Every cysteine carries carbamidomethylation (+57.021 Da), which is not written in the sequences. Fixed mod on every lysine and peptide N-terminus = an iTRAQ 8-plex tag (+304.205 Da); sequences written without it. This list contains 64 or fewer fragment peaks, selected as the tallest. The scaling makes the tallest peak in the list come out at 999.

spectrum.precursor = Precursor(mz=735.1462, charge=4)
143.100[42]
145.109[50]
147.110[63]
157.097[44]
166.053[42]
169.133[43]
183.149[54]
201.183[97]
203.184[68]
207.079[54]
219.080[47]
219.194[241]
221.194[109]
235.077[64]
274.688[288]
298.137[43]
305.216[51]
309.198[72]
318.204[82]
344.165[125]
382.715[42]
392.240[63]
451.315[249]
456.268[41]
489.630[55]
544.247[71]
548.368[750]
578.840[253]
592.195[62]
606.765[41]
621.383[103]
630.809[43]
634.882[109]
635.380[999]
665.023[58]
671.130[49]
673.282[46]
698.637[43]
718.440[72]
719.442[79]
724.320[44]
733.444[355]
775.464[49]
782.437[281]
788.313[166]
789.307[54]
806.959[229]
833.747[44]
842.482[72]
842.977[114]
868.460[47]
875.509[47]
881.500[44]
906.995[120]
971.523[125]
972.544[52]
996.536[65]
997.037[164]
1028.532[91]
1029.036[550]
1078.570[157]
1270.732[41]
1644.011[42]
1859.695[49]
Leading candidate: STSSGKLPVM(ox)AEEDVM(ox)SPK
Confidence: near certain, 98%
Competing matches: -
Mods: oxidation on M10 and oxidation on M16
Calculated mass: 2936.5603 Da
Bonds covered: 12 of 18
Peak assignments:
* 451.315 = y1
* 548.368 = y2
* 274.688 = y2++
* 318.204 = y3++
* 782.437 = y4
* 881.500 = y5
* 996.536 = y6
* 392.240 = b1
* 578.840 = b6++
* 733.444 = b9++
* 806.959 = b10++
* 842.482 = b11++
* 906.995 = b12++
* 971.523 = b13++
* 1029.036 = b14++
* 1078.570 = b15++
* 309.198 = y3-H2O++
* 718.440 = y4-CH4SO
* 382.715 = y4-H2O++
* 207.079 = int. M(ox)S-CO
* 219.080 = int. M(ox)A
* 235.077 = int. M(ox)S
* 344.165 = int. PVM(ox)
* 544.247 = int. PVM(ox)AE
* 673.282 = int. PVM(ox)AEE
* 305.216 = cleaved tag
* 842.977 = b11++ isotope

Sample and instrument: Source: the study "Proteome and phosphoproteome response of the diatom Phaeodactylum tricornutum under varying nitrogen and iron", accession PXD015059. The specimen is from Phaeodactylum tricornutum. Sample details: material: cells; fraction: fraction 1. Acquisition instrument: LTQ Orbitrap Velos.